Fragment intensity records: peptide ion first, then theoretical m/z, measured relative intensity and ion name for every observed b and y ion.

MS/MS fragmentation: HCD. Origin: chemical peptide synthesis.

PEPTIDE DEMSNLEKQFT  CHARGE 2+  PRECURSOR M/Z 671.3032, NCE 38
120.066 ... 23 <y1>
245.077 ... 100 <b2>
267.134 ... 14 <y2>
376.117 ... 13 <b3>
395.193 ... 3 <y3>
463.149 ... 4 <b4>
474.211 ... 1 <b8²⁺>
523.287 ... 14 <y4>
577.192 ... 2 <b5>
652.330 ... 5 <y5>
690.276 ... 9 <b6>
765.414 ... 2 <y6>
819.319 ... 2 <b7>
879.457 ... 2 <y7>
947.414 ... 1 <b8>
966.489 ... 2 <y8>
1075.472 ... 10 <b9>

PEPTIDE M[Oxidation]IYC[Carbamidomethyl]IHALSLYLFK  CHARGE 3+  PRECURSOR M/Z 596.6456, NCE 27
147.113 ... 6 <y1>
261.127 ... 8 <b2>
294.181 ... 9 <y2>
407.265 ... 3 <y3>
417.685 ... 4 <b6²⁺>
424.190 ... 3 <b3>
453.204 ... 3 <b7²⁺>
546.316 ... 7 <y9²⁺>
553.262 ... 1 <b9²⁺>
570.329 ... 5 <y4>
602.858 ... 8 <y10²⁺>
609.804 ... 1 <b10²⁺>
682.873 ... 23 <y11²⁺>
764.405 ... 100 <y12²⁺>
770.445 ... 11 <y6>
820.947 ... 13 <y13²⁺>
883.529 ... 9 <y7>
954.566 ... 12 <y8>
1091.625 ... 6 <y9>
1204.709 ... 3 <y10>
1218.601 ... 1 <b10>
1381.664 ... 1 <b11>

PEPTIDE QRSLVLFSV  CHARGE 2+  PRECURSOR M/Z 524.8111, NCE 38
118.086 ... 24 <y1>
205.118 ... 65 <y2>
243.145 ... 1 <b4²⁺>
285.167 ... 6 <b2>
292.679 ... 2 <b5²⁺>
372.199 ... 4 <b3>
485.283 ... 20 <b4>
584.352 ... 83 <b5>
697.436 ... 100 <b6>
844.504 ... 26 <b7>
931.536 ... 4 <b8>

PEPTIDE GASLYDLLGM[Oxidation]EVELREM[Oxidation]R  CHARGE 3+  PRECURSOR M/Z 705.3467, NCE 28
129.066 ... 5 <b2>
175.119 ... 1 <y1>
216.098 ... 19 <b3>
322.154 ... 3 <y2>
329.182 ... 7 <b4>
425.216 ... 2 <y6²⁺>
474.750 ... 2 <y7²⁺>
492.245 ... 3 <b5>
539.271 ... 3 <y8²⁺>
607.272 ... 1 <b6>
612.789 ... 3 <y9²⁺>
641.300 ... 54 <y10²⁺>
697.842 ... 36 <y11²⁺>
720.356 ... 4 <b7>
754.384 ... 25 <y12²⁺>
811.897 ... 67 <y13²⁺>
833.440 ... 2 <b8>
893.429 ... 100 <y14²⁺>
949.971 ... 10 <y15²⁺>
993.487 ... 13 <y16²⁺>

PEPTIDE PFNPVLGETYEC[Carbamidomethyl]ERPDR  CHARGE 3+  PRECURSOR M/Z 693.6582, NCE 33
175.119 ... 19 <y1>
245.128 ... 35 <b2>
272.154 ... 1 <y4²⁺>
359.171 ... 30 <b3>
387.199 ... 7 <y3>
416.690 ... 3 <y6²⁺>
456.224 ... 3 <b4>
543.300 ... 3 <y4>
555.293 ... 2 <b5>
562.743 ... 1 <y8²⁺>
613.267 ... 8 <y9²⁺>
677.788 ... 4 <y10²⁺>
706.299 ... 34 <y11²⁺>
762.841 ... 36 <y12²⁺>
812.375 ... 11 <y13²⁺>
832.373 ... 2 <y6>
860.902 ... 100 <y14²⁺>
895.414 ... 1 <b15²⁺>
917.923 ... 43 <y15²⁺>
991.457 ... 16 <y16²⁺>
1411.591 ... 1 <y11>

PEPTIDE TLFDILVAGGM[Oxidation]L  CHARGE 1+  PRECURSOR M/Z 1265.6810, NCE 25
336.159 ... 6 <y3>
393.180 ... 8 <y4>
464.217 ... 39 <y5>
477.234 ... 26 <b4>
563.286 ... 73 <y6>
590.318 ... 60 <b5>
676.370 ... 45 <y7>
703.403 ... 93 <b6>
789.454 ... 10 <y8>
802.471 ... 100 <b7>
873.508 ... 55 <b8>
930.529 ... 23 <b9>
987.551 ... 35 <b10>
1134.586 ... 63 <b11>

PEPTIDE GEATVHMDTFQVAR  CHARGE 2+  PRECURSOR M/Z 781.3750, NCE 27
175.119 ... 20 <y1>
187.071 ... 14 <b2>
359.156 ... 32 <b4>
552.766 ... 58 <y9²⁺>
595.283 ... 28 <b6>
602.301 ... 21 <y10²⁺>
652.824 ... 13 <y11²⁺>
688.343 ... 47 <y12²⁺>
836.426 ... 28 <y7>
841.351 ... 63 <b8>
967.467 ... 63 <y8>
1104.526 ... 100 <y9>